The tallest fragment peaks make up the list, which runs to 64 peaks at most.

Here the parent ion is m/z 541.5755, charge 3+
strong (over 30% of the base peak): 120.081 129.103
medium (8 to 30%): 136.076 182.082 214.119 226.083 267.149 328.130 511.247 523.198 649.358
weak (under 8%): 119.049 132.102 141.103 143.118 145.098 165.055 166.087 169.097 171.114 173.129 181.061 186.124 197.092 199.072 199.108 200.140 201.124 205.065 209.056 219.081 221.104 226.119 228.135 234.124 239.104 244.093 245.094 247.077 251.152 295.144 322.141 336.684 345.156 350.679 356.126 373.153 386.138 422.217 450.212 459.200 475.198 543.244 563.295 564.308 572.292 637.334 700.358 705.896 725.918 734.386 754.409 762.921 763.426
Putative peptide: ENFFPTNHIHM[+15.9949]GY, 99%
Modified residues: oxidation on M11
Calculated mass: 1621.6984 Da
Backbone bonds with an ion: 6 of 12
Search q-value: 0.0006
From protein: Alginate export domain-containing protein (NITMOv2_4425, A0A0K2GIM6)
Protein's organism: Nitrospira moscoviensis
Residues the ladder does not order: E1-N2, P5-I9
Labelled peaks: 120.081 Imm-F, 136.076 Imm-Y, 182.082 y1, 226.083 b2-H2O, 239.104 y2, 244.093 b2, 322.141 y3-CH4SO, 373.153 b3-H2O, 386.138 y3, 450.212 internal PTNH, 459.200 y4-CH4SO, 511.247 y9-CH4SO++, 523.198 y4, 543.244 y9++, 563.295 internal PTNHI, 700.358 internal PTNHIH

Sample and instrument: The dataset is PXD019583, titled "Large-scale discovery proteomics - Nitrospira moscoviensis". Source species: Nitrospira moscoviensis. Recorded for this sample: strain: M-1; genome: NZ_CP011801.1; material: cells; medium: NOB mineral salts medium with nitrite; setting: membrane bioreactor, steady state; extract: membrane protein fraction (DDM solubilised). The protease here was chymotrypsin. The experiment used Q Exactive as its mass spectrometer.